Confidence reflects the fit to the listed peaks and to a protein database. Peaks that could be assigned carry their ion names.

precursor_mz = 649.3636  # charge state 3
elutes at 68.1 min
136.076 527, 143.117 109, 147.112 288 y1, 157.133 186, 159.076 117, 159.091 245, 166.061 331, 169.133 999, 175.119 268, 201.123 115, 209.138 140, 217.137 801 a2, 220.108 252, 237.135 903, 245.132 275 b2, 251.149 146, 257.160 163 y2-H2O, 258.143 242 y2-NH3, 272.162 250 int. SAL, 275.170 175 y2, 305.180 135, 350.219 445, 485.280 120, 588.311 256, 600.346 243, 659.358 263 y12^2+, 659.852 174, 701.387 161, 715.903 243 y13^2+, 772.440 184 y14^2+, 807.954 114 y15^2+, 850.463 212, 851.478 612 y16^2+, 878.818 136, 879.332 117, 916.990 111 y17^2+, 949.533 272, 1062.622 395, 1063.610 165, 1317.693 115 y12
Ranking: {"LMSALLSGLTDRNSVIQK": "very likely"}
Cleavages seen: 8 of 17
Protein's organism: Homo sapiens
Likely interfering peptide: VHLVGIDIFTGK, 2+, precursor 649.88. Ions: 237.135 = b2; 305.180 = y3; 350.219 = b3; 850.463 = y8; 949.533 = y9; 1062.622 = y10

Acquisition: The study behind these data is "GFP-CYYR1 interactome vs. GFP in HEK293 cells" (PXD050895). Source organism: Homo sapiens. Sample conditions: strain: HEK293; material: cell lysate; extract: GFP-Trap affinity pull-down. Digestion protease: trypsin. Spectra were recorded on Q Exactive HF-X using HCD fragmentation.